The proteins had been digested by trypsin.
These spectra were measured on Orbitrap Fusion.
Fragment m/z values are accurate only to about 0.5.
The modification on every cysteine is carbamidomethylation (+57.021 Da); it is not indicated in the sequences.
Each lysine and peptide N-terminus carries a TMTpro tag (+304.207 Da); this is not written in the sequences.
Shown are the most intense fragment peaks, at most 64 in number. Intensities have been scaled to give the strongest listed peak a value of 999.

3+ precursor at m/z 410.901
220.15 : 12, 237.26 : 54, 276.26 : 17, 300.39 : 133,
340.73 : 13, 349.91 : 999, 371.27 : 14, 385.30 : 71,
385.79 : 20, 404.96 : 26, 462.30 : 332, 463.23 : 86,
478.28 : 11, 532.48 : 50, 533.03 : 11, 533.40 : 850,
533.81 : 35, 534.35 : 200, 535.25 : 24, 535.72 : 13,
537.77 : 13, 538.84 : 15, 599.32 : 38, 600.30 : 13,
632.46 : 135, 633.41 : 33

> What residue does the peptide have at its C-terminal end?
Arginine (R).

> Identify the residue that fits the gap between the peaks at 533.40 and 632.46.
The spacing comes out at 99.06. That corresponds to valine (V), residue mass 99.07.

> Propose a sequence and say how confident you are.
IDVHWTR
Certainty: 0.98

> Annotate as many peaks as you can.
* 462.30 = y3
* 599.32 = y4
* 300.39 = y4++
* 349.91 = y5++
* 533.40 = b2
* 632.46 = b3
* 385.30 = b4++
* 404.96 = precursor-H2O+++
* 463.23 = y3 M+1
* 600.30 = y4 M+1
* 633.41 = b3 M+1